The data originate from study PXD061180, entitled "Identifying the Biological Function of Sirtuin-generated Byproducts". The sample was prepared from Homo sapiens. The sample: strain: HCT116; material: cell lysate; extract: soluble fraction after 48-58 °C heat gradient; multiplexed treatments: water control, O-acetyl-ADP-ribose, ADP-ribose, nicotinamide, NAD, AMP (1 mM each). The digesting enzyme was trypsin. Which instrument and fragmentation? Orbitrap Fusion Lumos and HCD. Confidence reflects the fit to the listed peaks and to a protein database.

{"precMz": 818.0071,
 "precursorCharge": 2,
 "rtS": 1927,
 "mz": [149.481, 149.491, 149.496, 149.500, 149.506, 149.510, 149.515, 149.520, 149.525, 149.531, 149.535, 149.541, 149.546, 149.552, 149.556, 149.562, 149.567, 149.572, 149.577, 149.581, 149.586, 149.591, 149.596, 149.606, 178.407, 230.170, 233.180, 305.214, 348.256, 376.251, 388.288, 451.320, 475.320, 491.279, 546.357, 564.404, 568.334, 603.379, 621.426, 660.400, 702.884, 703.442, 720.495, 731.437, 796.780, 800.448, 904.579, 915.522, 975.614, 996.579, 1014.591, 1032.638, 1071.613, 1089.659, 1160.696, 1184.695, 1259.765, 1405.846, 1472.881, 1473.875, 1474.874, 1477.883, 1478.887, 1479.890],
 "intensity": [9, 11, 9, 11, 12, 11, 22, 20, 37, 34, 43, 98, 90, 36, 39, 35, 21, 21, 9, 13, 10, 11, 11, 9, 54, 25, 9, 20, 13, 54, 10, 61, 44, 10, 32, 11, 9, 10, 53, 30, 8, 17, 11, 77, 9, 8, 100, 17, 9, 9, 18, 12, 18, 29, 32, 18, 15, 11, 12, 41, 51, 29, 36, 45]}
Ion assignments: 451.320 is y1 +K[TMTpro] | 564.404 is y2 +I | 621.426 is y3 +G | 720.495 is y4 +V | 904.579 is y6 +PS | 975.614 is y7 +A | 1032.638 is y8 +G | 1089.659 is y9 +G | 1160.696 is y10 +A | 1259.765 is y11 +V | 376.251 is b1 +[TMTpro]-A | 475.320 is b2 +V | 546.357 is b3 +A | 603.379 is b4 +G | 660.400 is b5 +G | 731.437 is b6 +A | 915.522 is b8 +PS | 1014.591 is b9 +V | 1071.613 is b10 +G | 1184.695 is b11 +I | 996.579 is b9-H2O | 348.256 is a1 | 703.442 is a6 | 305.214 is cleaved tag
Call: [TMTpro]-AVAGGAPSVGIK[TMTpro]
Match probability: 0.99
Modifications: a TMTpro tag on the N-terminus and a TMTpro tag on K12
Molecular formula: C61[13C]14H129N15[15N]4O20
Monoisotopic mass: 1634.0012 Da
Share of listed intensity explained: 42%
Bond coverage: 10 of 11
Species: Homo sapiens
Neutral mass: 1634.000 Da
Residues the ladder does not order: P7-S8